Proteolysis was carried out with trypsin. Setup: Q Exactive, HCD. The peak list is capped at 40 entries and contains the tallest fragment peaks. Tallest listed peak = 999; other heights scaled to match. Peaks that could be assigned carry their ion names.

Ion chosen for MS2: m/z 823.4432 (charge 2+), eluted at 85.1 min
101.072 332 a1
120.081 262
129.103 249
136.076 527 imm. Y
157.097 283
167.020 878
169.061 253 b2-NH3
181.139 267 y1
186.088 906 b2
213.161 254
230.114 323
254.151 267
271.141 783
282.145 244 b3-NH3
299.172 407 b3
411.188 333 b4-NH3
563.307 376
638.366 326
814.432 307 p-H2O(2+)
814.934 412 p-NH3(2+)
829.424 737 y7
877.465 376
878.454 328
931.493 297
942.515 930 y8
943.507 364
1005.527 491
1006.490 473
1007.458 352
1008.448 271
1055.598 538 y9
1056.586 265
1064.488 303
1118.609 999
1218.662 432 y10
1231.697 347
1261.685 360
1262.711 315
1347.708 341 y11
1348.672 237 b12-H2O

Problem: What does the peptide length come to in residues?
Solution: Peptide length = 14 residues.

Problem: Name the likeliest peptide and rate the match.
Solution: QGIEYILSNQGYVR(+6)
Match confidence: 90%

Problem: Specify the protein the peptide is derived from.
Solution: Inverted formin-2 (INF2, Q27J81), residues 113 to 126.